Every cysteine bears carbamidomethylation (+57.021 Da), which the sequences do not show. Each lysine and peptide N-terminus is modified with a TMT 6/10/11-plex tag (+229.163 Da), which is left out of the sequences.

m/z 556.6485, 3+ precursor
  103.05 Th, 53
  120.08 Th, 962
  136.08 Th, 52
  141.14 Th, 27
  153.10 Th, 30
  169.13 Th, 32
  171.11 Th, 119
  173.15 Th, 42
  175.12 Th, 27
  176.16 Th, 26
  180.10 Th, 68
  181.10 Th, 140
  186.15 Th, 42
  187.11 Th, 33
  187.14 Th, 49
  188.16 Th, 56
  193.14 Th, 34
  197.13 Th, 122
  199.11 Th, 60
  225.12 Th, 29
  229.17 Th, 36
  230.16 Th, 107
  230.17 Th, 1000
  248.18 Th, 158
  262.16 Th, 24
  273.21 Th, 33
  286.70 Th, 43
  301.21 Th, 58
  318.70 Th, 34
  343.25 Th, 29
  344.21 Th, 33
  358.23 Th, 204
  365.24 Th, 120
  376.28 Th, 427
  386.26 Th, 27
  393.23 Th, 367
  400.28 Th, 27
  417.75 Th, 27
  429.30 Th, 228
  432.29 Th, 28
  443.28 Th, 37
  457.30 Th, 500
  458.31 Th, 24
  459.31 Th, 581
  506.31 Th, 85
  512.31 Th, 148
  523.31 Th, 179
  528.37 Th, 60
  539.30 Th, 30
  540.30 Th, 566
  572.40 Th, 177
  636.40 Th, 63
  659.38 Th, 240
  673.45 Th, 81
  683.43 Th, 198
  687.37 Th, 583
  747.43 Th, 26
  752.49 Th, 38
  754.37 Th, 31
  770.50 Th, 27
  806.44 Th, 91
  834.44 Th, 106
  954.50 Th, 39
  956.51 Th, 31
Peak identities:
| m/z | ion |
|---|---|
| 376.28 | y1 |
| 523.31 | y2 |
| 262.16 | y2²⁺ |
| 636.40 | y3 |
| 318.70 | y3²⁺ |
| 417.75 | y5²⁺ |
| 393.23 | b1 |
| 540.30 | b2 |
| 687.37 | b3 |
| 834.44 | b4 |
| 459.31 | y2-CH4SO |
| 230.16 | y2-CH4SO²⁺ |
| 572.40 | y3-CH4SO |
| 286.70 | y3-CH4SO²⁺ |
| 673.45 | y4-CH4SO |
| 770.50 | y5-CH4SO |
| 365.24 | a1 |
| 512.31 | a2 |
| 659.38 | a3 |
| 806.44 | a4 |
| 171.11 | internal PT-CO |
| 181.10 | internal PT-H2O |
| 199.11 | internal PT |
| 120.08 | immonium F |
| 136.08 | immonium Y |
| 230.17 | tag ion |
Proposed peptides:
1. YFFFPTLM(ox)K - 99%
Mods: oxidation on M8
Formula: C78[13C]8H124N12[15N]2O17S
Calculated monoisotopic mass: 1666.9199 Da
Error: +2.3 ppm
Matched intensity: 71%
Bonds covered: 7 of 8
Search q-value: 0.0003
Neutral mass: 1666.924 Da
Order taken from the database: P5-T6

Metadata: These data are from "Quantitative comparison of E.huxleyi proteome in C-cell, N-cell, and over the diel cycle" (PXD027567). The biological source of the sample is Emiliania huxleyi. Protein cleavage by trypsin. Spectra from Q Exactive HF, fragmentation method HCD.